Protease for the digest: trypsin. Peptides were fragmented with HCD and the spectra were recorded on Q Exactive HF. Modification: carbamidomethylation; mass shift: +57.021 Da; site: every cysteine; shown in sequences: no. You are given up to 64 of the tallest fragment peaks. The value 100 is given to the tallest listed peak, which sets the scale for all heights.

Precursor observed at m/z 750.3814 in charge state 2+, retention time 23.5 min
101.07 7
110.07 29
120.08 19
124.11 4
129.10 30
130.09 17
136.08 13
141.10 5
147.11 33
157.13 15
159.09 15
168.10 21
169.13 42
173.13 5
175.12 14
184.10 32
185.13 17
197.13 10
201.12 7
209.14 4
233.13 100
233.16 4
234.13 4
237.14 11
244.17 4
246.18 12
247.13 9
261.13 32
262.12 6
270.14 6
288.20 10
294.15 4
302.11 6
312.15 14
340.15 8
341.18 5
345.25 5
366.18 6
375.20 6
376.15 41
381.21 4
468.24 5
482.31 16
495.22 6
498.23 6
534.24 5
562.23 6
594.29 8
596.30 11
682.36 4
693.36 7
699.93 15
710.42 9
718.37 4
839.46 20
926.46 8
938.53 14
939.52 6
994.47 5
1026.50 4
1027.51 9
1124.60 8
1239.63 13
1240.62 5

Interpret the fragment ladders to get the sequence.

The 2+ precursor at m/z 750.3814 corresponds to a neutral mass of 1498.748 Da.

The y ions, taken from the C-terminus, build up from water plus a proton (19.018):
y1 147.11: +128.09 = K
y2 246.18: +99.07 = V
y3 345.25: +99.07 = V
y4 482.31: +137.06 = H
y? 710.42: +228.11 = maybe D + L/I, or E + V, or M + P; order not shown
y? 839.46: +129.04 = E
y? 938.53: +99.07 = V
y? 1124.60: +186.07 = W
y? 1239.63: +115.03 = D
Spacing between the final y ion and MH+: 260.13 = maybe L/I + M(+15.99), or P + Y; order not shown

b series, read from the N-terminus, beginning at a proton (1.007):
b2 261.13: +260.12 = maybe L/I + M(+15.99), or P + Y; order not shown
b3 376.15: +115.02 = D
b4 562.23: +186.08 = W

Partial sequence: [gap 260.12]DWVE[gap 228.11]HVVK.

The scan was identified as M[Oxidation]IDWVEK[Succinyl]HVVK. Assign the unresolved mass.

The gap of 260.12 is M[Oxidation]I, calculated 260.119.
The gap of 228.11 is K[Succinyl], calculated 228.111.
Peptide mass: 1498.749 Da (calculated).

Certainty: probable, 90%
Annotation: 233.13 a2, 376.15 b3, 147.11 y1, 261.13 b2, 129.10 y1-18, 110.07 immonium H, 839.46 y6, 130.09 y1-17, 482.31 y4, 159.09 immonium W, 938.53 y7, 312.15 b3-64, 1239.63 y9, 246.18 y2, 237.14 internal-HV, 197.13 b2-64, 710.42 y5, 1124.60 y8, 594.29 internal-VEK[Succinyl]H, 562.23 b4, 302.11 internal-DW, 495.22 internal-EK[Succinyl]H, 366.18 internal-K[Succinyl]H, 498.23 b4-64, 345.25 y3, 534.24 a4, 209.14 internal-HV-28